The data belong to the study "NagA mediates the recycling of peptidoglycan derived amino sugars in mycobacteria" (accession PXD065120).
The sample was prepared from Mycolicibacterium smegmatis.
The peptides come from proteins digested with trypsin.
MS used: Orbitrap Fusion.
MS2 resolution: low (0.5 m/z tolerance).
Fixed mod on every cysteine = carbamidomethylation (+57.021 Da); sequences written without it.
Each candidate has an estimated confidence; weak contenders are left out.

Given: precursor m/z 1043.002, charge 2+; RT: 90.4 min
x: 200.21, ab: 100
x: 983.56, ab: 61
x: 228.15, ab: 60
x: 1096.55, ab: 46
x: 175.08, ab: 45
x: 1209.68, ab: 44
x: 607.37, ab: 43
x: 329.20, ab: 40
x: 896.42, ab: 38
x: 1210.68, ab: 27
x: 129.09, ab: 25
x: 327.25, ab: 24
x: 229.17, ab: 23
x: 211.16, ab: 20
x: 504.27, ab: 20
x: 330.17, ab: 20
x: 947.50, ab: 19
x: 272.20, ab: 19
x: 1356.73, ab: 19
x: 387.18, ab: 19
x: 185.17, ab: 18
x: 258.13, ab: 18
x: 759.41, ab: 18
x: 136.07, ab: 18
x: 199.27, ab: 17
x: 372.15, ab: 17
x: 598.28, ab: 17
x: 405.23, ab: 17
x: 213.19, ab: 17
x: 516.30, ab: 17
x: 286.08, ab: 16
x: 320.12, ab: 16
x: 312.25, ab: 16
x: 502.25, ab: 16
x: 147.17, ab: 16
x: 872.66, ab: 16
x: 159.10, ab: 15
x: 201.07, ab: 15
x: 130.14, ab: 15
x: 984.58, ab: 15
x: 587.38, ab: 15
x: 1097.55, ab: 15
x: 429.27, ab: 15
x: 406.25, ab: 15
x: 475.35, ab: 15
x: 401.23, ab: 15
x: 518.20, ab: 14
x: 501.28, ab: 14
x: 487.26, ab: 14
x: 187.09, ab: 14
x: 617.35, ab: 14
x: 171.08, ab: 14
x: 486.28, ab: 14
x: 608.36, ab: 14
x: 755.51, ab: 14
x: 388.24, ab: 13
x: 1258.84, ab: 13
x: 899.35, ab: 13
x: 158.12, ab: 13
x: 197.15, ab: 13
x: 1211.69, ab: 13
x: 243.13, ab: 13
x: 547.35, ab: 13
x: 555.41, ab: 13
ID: NIVGTDEFLLSCEPYATR
Chance of being right: 99%
Runners-up: none close
Modified residues: only the fixed ones
Chemical formula: C91H141N23O31S
Monoisotopic mass: 2083.9885 Da
Backbone bonds with an ion: 9 of 17
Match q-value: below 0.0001
Protein's organism: Mycolicibacterium smegmatis
Identified fragments:
- Imm-Y, 136.07
- y1-NH3, 158.12
- y1, 175.08
- a2, 200.21
- b2-NH3, 211.16
- b2, 228.15
- b3, 327.25
- y3-H2O, 329.20
- y5, 607.37
- y5 iso1, 608.36
- y7, 896.42
- y8, 983.56
- y8 iso1, 984.58
- y9, 1096.55
- y9 iso1, 1097.55
- y10, 1209.68
- y10 iso1, 1210.68
- y11, 1356.73